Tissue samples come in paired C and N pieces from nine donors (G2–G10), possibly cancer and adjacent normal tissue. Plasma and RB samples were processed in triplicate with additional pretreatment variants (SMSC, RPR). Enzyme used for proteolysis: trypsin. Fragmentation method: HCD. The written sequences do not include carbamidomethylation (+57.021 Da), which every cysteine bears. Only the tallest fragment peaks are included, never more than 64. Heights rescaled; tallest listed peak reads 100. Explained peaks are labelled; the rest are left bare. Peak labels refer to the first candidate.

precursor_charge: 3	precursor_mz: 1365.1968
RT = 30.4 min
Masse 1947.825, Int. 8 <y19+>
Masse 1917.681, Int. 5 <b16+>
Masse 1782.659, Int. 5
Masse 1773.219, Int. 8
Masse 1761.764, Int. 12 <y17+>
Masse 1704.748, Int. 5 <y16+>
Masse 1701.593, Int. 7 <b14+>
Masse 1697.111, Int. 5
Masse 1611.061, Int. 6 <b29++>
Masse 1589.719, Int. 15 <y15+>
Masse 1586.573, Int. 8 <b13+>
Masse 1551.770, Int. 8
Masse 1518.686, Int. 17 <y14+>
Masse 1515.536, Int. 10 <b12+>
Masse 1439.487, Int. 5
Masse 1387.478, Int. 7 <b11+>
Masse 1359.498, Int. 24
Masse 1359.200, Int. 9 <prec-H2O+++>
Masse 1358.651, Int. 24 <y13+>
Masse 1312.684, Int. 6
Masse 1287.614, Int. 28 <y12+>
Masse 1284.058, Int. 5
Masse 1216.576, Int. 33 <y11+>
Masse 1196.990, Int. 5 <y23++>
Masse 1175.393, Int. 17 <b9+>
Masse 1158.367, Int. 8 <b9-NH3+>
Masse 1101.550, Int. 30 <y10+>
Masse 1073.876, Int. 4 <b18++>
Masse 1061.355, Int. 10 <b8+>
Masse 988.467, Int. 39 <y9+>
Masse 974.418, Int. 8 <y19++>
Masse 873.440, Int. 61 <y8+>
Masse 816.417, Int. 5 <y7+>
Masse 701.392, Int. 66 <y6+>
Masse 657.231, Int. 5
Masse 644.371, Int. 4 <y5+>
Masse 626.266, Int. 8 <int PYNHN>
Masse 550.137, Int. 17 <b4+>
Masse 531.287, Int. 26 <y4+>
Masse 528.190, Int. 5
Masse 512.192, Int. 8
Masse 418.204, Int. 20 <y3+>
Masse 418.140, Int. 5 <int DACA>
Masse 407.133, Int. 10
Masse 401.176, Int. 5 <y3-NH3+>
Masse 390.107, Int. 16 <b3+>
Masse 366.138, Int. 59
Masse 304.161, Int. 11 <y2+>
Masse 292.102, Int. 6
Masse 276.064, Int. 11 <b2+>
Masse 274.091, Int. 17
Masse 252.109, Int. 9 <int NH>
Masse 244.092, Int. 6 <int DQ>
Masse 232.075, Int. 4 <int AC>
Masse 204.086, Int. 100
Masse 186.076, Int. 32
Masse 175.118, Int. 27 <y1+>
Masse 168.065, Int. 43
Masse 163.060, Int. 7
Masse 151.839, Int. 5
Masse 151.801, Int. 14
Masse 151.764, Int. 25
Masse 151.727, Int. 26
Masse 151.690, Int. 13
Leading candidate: CDNCPYNHNPDQADTDNN(+0.98)GEGDACAADIDGDGILNER (prob. 0.85); or CDNCPYNHNPDQADTDN(+0.98)NGEGDACAADIDGDGILNER (prob. 0.10)
The peaks do not settle the modification site.
PTMs: deamidation on N18
Calculated monoisotopic mass: 4092.5665 Da
Precursor error: +0.5 ppm
Matched intensity: 58%
Backbone bonds with an ion: 28 of 36
Neutral mass: 4092.569 Da
Order not fixed by the main ion series: C1-D2, P5-H8, P10-D11, T15-D16, N17-N18, G19-E20